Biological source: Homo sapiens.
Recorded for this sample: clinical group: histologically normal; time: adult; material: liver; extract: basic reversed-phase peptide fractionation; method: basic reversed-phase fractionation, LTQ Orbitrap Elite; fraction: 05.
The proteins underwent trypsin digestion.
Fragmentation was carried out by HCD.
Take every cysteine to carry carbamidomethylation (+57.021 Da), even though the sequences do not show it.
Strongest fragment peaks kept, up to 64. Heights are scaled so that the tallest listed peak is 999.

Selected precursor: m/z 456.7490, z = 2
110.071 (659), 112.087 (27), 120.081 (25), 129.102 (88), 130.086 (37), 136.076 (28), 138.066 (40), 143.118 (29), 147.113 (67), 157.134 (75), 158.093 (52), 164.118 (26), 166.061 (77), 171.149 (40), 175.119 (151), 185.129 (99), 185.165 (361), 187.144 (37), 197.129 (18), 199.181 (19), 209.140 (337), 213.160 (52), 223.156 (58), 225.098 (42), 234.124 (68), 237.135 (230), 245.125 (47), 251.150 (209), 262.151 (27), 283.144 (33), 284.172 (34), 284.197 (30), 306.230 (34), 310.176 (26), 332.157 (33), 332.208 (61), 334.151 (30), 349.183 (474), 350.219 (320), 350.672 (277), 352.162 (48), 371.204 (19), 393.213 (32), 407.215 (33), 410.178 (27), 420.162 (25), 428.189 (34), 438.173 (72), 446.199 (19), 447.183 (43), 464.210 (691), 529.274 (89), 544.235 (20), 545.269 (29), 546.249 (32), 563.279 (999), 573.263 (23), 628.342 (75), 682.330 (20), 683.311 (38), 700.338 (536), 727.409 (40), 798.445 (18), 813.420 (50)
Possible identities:
- VLHVDSSR - 99%
PTMs: none
Elemental formula: C38H65N13O13
Share of listed intensity explained: 80%
Bond coverage: 7 of 7
Measured neutral mass: 911.483 Da
Order not fixed by the main ion series: none
Explained peaks:
m/z 110.07: imm H
m/z 112.09: imm R-NH3
m/z 158.09: y(1)-NH3
m/z 175.12: y(1)
m/z 185.17: a(2)
m/z 209.14: int(HV-CO)
m/z 213.16: b(2)
m/z 223.16: int(LH-CO)
m/z 237.14: int(HV)
m/z 245.13: y(2)-NH3
m/z 251.15: int(LH)
m/z 262.15: y(2)
m/z 332.16: y(3)-NH3
m/z 332.21: b(3)-H2O
m/z 349.18: y(3)
m/z 350.22: b(3)
m/z 350.67: y(6)^2
m/z 352.16: int(HVD)
m/z 407.22: y(7)^2
m/z 446.20: y(4)-H2O
m/z 447.18: y(4)-NH3
m/z 464.21: y(4)
m/z 545.27: y(5)-H2O
m/z 546.25: y(5)-NH3
m/z 563.28: y(5)
m/z 682.33: y(6)-H2O
m/z 683.31: y(6)-NH3
m/z 700.34: y(6)
m/z 813.42: y(7)